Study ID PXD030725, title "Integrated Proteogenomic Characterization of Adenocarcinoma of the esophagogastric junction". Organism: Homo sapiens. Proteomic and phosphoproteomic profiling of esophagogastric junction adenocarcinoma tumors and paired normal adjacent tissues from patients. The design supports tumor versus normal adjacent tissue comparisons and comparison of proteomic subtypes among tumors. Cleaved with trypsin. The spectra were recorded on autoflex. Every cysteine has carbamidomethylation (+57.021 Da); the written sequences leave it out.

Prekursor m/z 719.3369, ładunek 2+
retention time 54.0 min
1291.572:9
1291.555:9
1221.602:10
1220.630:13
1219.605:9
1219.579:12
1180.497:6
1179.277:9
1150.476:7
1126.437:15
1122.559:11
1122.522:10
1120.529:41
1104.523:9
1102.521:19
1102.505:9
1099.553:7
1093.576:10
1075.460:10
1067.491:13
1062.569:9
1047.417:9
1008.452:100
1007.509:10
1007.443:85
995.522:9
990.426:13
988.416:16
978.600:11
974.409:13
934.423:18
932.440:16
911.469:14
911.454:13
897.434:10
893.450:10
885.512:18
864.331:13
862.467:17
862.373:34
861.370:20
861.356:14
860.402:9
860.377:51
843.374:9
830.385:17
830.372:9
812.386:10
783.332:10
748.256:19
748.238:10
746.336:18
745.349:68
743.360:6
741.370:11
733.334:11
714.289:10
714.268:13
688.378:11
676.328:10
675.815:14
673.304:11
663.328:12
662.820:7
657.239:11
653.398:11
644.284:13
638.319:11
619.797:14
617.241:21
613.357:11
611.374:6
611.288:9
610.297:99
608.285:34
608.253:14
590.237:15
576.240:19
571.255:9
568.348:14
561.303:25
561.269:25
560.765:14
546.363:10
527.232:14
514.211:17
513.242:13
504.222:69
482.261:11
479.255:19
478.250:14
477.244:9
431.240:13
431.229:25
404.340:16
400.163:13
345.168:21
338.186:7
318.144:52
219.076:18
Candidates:
- SMVLFDHMGCLK: very strong
PTMs: only the fixed ones | Cleavages seen: 9 of 11 | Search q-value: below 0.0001 | Source protein: DNA topoisomerase 2-beta (TOP2B, Q02880) | Position in protein: 1020-1031 | Protein's organism: Homo sapiens | Observed mass: 1436.659 Da | Specificity: one end was not made by the enzyme
Peak assignments: 1008.452 -> y8 13C | 610.297 -> y10²⁺ | 1007.443 -> y8 | 504.222 -> y8²⁺ | 745.349 -> y6 | 318.144 -> b3 | 860.377 -> y7 | 1120.529 -> y9 | 608.285 -> y5 | 431.229 -> b4 | 1102.521 -> y9-H2O | 219.076 -> b2 | 830.385 -> b7 | 675.815 -> y11²⁺ | 560.765 -> y9²⁺ | 990.426 -> y8-NH3 | 513.242 -> internal LFDH | 812.386 -> b7-H2O | 1219.605 -> y10 | 477.244 -> y4 | 1291.555 -> b11